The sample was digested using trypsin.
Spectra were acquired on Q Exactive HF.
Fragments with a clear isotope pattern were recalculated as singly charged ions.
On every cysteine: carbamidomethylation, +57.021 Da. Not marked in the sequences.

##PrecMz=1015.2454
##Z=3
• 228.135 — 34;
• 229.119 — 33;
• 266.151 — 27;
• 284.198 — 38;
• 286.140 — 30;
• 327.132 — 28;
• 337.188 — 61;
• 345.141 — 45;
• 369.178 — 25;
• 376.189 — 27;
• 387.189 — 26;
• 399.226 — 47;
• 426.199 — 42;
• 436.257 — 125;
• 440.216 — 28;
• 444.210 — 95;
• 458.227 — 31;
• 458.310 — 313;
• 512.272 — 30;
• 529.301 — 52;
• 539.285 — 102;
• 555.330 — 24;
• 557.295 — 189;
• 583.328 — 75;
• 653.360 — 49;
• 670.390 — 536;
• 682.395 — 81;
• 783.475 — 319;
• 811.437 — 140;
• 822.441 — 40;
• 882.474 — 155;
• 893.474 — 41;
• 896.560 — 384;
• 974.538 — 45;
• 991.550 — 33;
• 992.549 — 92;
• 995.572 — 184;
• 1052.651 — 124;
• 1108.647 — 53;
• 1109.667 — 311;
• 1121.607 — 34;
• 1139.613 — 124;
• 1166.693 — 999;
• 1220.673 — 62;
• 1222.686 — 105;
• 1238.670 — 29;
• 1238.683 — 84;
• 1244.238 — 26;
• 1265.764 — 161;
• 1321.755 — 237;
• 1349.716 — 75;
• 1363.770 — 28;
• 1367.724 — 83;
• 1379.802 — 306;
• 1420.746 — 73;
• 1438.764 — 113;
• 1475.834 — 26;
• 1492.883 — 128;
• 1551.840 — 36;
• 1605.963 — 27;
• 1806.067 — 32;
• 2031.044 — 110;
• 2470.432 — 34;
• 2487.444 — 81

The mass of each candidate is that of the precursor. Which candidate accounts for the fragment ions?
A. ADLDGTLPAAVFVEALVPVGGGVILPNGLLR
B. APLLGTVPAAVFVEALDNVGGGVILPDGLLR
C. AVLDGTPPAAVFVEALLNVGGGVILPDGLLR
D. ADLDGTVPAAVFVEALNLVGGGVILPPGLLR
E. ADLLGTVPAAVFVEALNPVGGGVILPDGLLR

Candidate C, AVLDGTPPAAVFVEALLNVGGGVILPDGLLR. b and y ions matched to peaks: 1 for A, 10 for B, 24 for C, 1 for D and 9 for E.

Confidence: 99%
Identified fragments: y4 = 458.310; y6 +PD = 670.390; y7 +L = 783.475; y8 +I = 896.560; y10 +GV = 1052.651; y11 +G = 1109.667; y12 +G = 1166.693; y13 +V = 1265.764; y14 +N = 1379.802; y15 +L = 1492.883; y16 +L = 1605.963; y18 +EA = 1806.067; y25 = 2487.444; b3 +AVL = 284.198; b4 +D = 399.226; b6 +GT = 557.295; b9 +PPA = 822.441; b10 +A = 893.474; b11 +V = 992.549; b12 +F = 1139.613; b13 +V = 1238.683; b14 +E = 1367.724; b15 +A = 1438.764; b16 +L = 1551.840; y6-NH3 = 653.360; y25-NH3 = 2470.432; b6-H2O = 539.285; b11-H2O = 974.538; b12-H2O = 1121.607; b13-H2O = 1220.673; b14-H2O = 1349.716; b15-H2O = 1420.746; a6 = 529.301; int(LN) = 228.135; int(LD) = 229.119; int(PPA) = 266.151; int(LDG) = 286.140; int(PPAA) = 337.188; int(FVE) = 376.189; int(LDGT) = 387.189; int(PPAAV) = 436.257; int(PPAAVF) = 583.328